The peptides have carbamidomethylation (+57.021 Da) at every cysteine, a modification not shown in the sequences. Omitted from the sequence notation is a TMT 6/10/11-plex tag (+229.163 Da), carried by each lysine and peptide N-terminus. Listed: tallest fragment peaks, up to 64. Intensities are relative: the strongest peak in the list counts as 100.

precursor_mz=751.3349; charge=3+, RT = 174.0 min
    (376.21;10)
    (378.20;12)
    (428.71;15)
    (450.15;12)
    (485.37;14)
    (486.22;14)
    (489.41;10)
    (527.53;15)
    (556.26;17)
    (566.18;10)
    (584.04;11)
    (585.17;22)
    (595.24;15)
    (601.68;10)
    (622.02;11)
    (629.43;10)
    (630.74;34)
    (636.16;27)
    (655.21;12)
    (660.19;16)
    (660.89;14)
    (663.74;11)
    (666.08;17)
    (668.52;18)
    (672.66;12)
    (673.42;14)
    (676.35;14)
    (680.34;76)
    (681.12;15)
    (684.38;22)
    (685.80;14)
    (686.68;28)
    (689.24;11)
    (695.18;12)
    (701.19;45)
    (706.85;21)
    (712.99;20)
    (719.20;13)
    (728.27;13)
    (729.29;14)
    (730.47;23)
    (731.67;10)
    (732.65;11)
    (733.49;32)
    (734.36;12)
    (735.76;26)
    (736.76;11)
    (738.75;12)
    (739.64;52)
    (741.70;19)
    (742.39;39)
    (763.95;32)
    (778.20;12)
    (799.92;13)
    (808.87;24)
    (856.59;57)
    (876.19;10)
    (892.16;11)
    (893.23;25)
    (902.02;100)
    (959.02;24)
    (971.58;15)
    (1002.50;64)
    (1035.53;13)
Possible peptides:
1. AALAQATDCEVEQWNSDD - 0.90
Modified residues: only the fixed ones
Mass error: -3.2 ppm
Share of listed intensity explained: 33%
Backbone bonds with an ion: 9 of 17
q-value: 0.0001
Species: Rattus norvegicus
Measured neutral mass: 2250.983 Da
Peptide ends: one end was not made by the enzyme
Peak assignments:
    (376.21;10) n/a
    (378.20;12) n/a
    (428.71;15) n/a
    (450.15;12) y4
    (485.37;14) n/a
    (486.22;14) n/a
    (489.41;10) n/a
    (527.53;15) n/a
    (556.26;17) b4
    (566.18;10) b9(2+)
    (584.04;11) n/a
    (585.17;22) n/a
    (595.24;15) n/a
    (601.68;10) n/a
    (622.02;11) n/a
    (629.43;10) n/a
    (630.74;34) b10(2+)
    (636.16;27) y5
    (655.21;12) n/a
    (660.19;16) n/a
    (660.89;14) n/a
    (663.74;11) n/a
    (666.08;17) n/a
    (668.52;18) n/a
    (672.66;12) n/a
    (673.42;14) n/a
    (676.35;14) n/a
    (680.34;76) b11(2+)
    (681.12;15) n/a
    (684.38;22) b5
    (685.80;14) n/a
    (686.68;28) n/a
    (689.24;11) n/a
    (695.18;12) n/a
    (701.19;45) n/a
    (706.85;21) n/a
    (712.99;20) n/a
    (719.20;13) n/a
    (728.27;13) n/a
    (729.29;14) n/a
    (730.47;23) n/a
    (731.67;10) n/a
    (732.65;11) n/a
    (733.49;32) n/a
    (734.36;12) n/a
    (735.76;26) n/a
    (736.76;11) n/a
    (738.75;12) n/a
    (739.64;52) n/a
    (741.70;19) n/a
    (742.39;39) n/a
    (763.95;32) n/a
    (778.20;12) n/a
    (799.92;13) n/a
    (808.87;24) b13(2+)
    (856.59;57) n/a
    (876.19;10) y7-NH3
    (892.16;11) n/a
    (893.23;25) y7
    (902.02;100) b14(2+)
    (959.02;24) b15(2+)
    (971.58;15) n/a
    (1002.50;64) b16(2+)
    (1035.53;13) n/a

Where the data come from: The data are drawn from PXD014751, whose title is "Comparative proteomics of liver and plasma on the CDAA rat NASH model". The sample under study is from Rattus norvegicus. Recorded for this sample: strain: Han Wistar (RjHan:WI); time: 12 weeks on diet; diet: CDAA and CSAA animals mixed in one TMT plex. enzyme=trypsin. Acquisition: CID on Orbitrap Fusion Lumos. The fragment scans are low resolution (about ±0.5 m/z).